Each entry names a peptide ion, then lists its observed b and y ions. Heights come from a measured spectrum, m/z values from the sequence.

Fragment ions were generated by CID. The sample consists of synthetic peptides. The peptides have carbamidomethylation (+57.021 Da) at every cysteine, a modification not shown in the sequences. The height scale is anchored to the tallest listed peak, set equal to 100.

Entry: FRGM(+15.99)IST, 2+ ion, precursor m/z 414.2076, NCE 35
354.679 100 b_6^2+
621.318 72 b_5
708.350 62 b_6
340.673 29 y_6^2+
207.098 17 y_2
508.234 8 b_4
120.066 6 y_1
304.177 4 b_2
320.182 4 y_3
524.238 3 y_5
311.163 2 b_5^2+

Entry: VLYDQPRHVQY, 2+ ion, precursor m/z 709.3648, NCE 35
619.309 100 b_5
799.421 40 y_6
603.289 35 y_9^2+
1108.590 34 b_9
927.480 26 y_7
491.250 14 b_4
659.831 14 y_10^2+
1009.521 14 b_8
554.799 12 b_9^2+
1205.570 12 y_9
1042.506 10 y_8
505.264 6 b_8^2+
310.140 5 y_2
521.757 5 y_8^2+
546.267 5 y_4
872.462 5 b_7
464.243 4 y_7^2+
213.160 3 b_2
376.223 2 b_3
409.208 2 y_3
702.368 2 y_5

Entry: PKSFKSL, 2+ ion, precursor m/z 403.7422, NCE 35
581.329 100 y_5
226.155 45 b_2
588.350 39 b_5
338.195 29 b_6^2+
347.229 25 y_3
219.134 23 y_2
294.679 21 b_5^2+
355.216 17 y_6^2+
709.424 14 y_6
494.297 8 y_4
313.187 6 b_3
460.255 6 b_4
132.102 5 y_1
675.382 5 b_6

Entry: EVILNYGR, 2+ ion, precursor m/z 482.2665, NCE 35
509.247 100 y_4
622.331 70 y_5
395.204 57 y_3
735.415 44 y_6
368.211 36 y_6^2+
232.140 30 y_2
229.118 19 b_2
342.202 11 b_3
455.286 11 b_4
417.745 7 y_7^2+
311.669 4 y_5^2+
569.329 3 b_5
175.119 2 y_1
732.393 2 b_6

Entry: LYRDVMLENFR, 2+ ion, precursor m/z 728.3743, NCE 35
908.466 100 y_7
1023.493 96 y_8
548.283 88 b_4
1020.518 85 b_8
436.230 73 y_3
809.397 62 y_6
671.832 42 y_10^2+
891.476 42 b_7
565.273 38 y_4
678.357 35 y_5
647.351 31 b_5
1134.561 31 b_9
433.256 27 b_3
641.318 27 b_10^2+
590.301 23 y_9^2+
778.392 23 b_6
1281.630 23 b_10
277.155 19 b_2
322.187 19 y_2
454.737 15 y_7^2+
512.250 15 y_8^2+
324.179 12 b_5^2+
389.699 12 b_6^2+
567.784 12 b_9^2+
339.682 8 y_5^2+
510.763 8 b_8^2+
446.241 4 b_7^2+

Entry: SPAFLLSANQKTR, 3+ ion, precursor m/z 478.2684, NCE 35
624.857 100 y_11^2+
589.338 73 y_10^2+
516.282 70 b_5
459.262 45 y_8^2+
403.198 27 b_4
185.092 10 b_2
256.129 10 b_3
673.383 6 y_12^2+
359.204 5 y_6^2+
629.366 5 b_6
404.262 4 y_3
323.685 3 y_5^2+
804.432 3 y_7
276.167 2 y_2
646.363 1 y_5
717.400 1 y_6

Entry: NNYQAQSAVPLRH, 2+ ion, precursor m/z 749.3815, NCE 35
522.315 100 y_4
976.448 20 b_9
978.548 13 y_9
779.452 11 y_7
1342.686 11 b_12
621.383 10 y_5
907.511 9 y_8
635.339 7 y_11^2+
692.420 7 y_6
1106.607 6 y_10
719.311 5 b_6
877.380 5 b_8
392.156 4 b_3
520.215 3 b_4
591.252 2 b_5
806.343 2 b_7
312.178 1 y_2

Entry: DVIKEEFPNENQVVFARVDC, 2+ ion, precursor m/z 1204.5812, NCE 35
1547.727 100 y_13
1115.561 87 b_19^2+
767.350 35 y_6
1040.991 35 y_17^2+
1694.796 29 y_14
1147.068 26 y_19^2+
866.419 22 y_7
1097.533 18 y_18^2+
861.435 15 b_7
1058.047 13 b_18^2+
1823.838 13 y_15
714.367 12 b_6
1952.881 12 y_16
965.487 10 y_8
585.324 9 b_5
620.282 9 y_5
549.245 8 y_4
1641.812 8 b_14
1093.546 7 y_9
1008.513 6 b_17^2+
1450.674 6 y_12
1336.631 5 y_11
1542.743 5 b_13
1207.589 4 y_10
1315.616 3 b_11
1788.880 3 b_15
894.944 2 b_15^2+
958.488 2 b_8
1072.531 2 b_9
1443.675 2 b_12
1859.917 2 b_16
456.282 1 b_4
774.367 1 y_13^2+

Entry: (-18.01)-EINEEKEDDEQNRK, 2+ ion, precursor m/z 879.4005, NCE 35
674.358 100 y_5
789.385 88 y_6
1084.443 73 b_9
1033.454 66 y_8
969.416 61 b_8
806.348 45 b_13^2+
904.412 42 y_7
645.800 32 y_10^2+
1161.549 32 y_9
854.389 29 b_7
545.315 24 y_4
581.278 19 y_9^2+
767.342 17 y_12^2+
468.209 16 b_4
417.257 15 y_3
710.321 12 y_11^2+
339.166 11 b_3
597.251 8 b_5
517.231 7 y_8^2+
1290.592 7 y_10
1213.485 6 b_10
452.710 3 y_7^2+
728.297 3 b_12^2+
1455.587 3 b_12
725.346 2 b_6
823.884 2 y_13^2+
1341.544 2 b_11
303.214 1 y_2
485.212 1 b_8^2+
1419.635 1 y_11

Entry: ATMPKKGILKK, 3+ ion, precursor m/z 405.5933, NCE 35
388.292 100 y_3
521.844 62 y_9^2+
456.324 38 y_8^2+
357.702 22 b_7^2+
534.834 20 b_10^2+
329.191 18 b_6^2+
572.368 11 y_10^2+
304.133 9 b_3
470.786 9 b_9^2+
501.376 9 y_4
173.092 7 b_2
343.750 7 y_6^2+
558.397 7 y_5
147.113 4 y_1
251.192 4 y_4^2+
275.208 4 y_2
279.702 4 y_5^2+
414.244 2 b_8^2+

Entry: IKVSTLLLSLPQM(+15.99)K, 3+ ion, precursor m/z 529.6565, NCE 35
519.260 100 y_4
416.733 25 y_7^2+
719.376 21 y_6
755.503 15 b_7
632.344 13 y_5
434.797 12 b_8^2+
473.276 10 y_8^2+
478.313 10 b_9^2+
720.928 10 b_13^2+
260.133 9 y_4^2+
360.191 9 y_6^2+
642.419 7 b_6
832.460 7 y_7
955.619 6 b_9
242.186 5 b_2
428.287 5 b_4
868.587 5 b_8
378.255 4 b_7^2+
422.207 4 y_3
583.381 3 b_11^2+
623.857 3 y_11^2+
647.411 3 b_12^2+
294.148 2 y_2
316.675 2 y_5^2+
580.341 2 y_10^2+
673.392 2 y_12^2+
945.544 2 y_8
1068.703 2 b_10
171.131 1 b_3^2+

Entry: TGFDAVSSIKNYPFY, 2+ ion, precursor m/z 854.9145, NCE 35
1283.627 100 b_12
1118.552 51 y_9
426.202 44 y_3
831.404 40 y_6
764.378 21 b_14^2+
765.341 19 b_8
1031.520 17 y_8
591.277 14 b_6
944.488 13 y_7
1217.620 10 y_10
589.266 9 y_4
1120.563 9 b_11
878.425 8 b_9
690.843 7 b_13^2+
642.317 6 b_12^2+
421.172 5 b_4
678.309 5 b_7
492.209 4 b_5
329.150 3 y_2
703.309 3 y_5
1006.520 3 b_10
1288.657 3 y_11
644.832 2 y_11^2+
775.880 2 y_13^2+
560.785 1 b_11^2+
702.346 1 y_12^2+
1403.684 1 y_12

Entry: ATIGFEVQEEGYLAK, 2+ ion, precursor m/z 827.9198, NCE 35
937.463 100 y_8
1036.531 89 y_9
1165.573 87 y_10
741.877 78 y_13^2+
809.404 59 y_7
1369.663 54 y_12
551.319 37 y_5
680.361 33 y_6
1312.642 29 y_11
1324.606 19 b_12
718.377 18 b_7
494.297 16 y_4
331.234 15 y_3
1104.521 14 b_10
1437.690 13 b_13
619.309 12 b_6
975.478 12 b_9
1508.727 12 b_14
685.335 10 y_12^2+
1161.542 10 b_11
846.436 9 b_8
490.266 8 b_5
792.401 8 y_14^2+
343.198 5 b_4
583.290 5 y_10^2+
656.825 4 y_11^2+
1482.747 4 y_13
405.206 2 y_7^2+
518.769 2 y_9^2+

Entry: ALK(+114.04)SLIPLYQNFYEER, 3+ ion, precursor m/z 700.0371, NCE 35
679.822 100 y_10^2+
740.466 39 b_6
736.364 28 y_11^2+
627.382 17 b_5
857.379 15 y_6
743.336 13 y_5
596.267 12 y_4
678.388 10 b_11^2+
985.437 9 y_7
574.754 8 y_8^2+
621.366 8 b_10^2+
950.603 8 b_8
957.491 8 y_14^2+
557.337 7 b_9^2+
751.922 6 b_12^2+
836.422 6 y_13^2+
427.266 5 b_3
433.204 5 y_3
833.454 5 b_13^2+
493.222 4 y_7^2+
897.975 4 b_14^2+
304.162 3 y_2
475.805 3 b_8^2+
514.298 3 b_4
962.496 3 b_15^2+
1113.667 3 b_9
314.195 2 b_5^2+
372.172 2 y_5^2+
429.193 2 y_6^2+
837.519 2 b_7
1148.501 2 y_8
370.737 1 b_6^2+
419.263 1 b_7^2+
631.296 1 y_9^2+
792.906 1 y_12^2+
1241.725 1 b_10
1358.638 1 y_10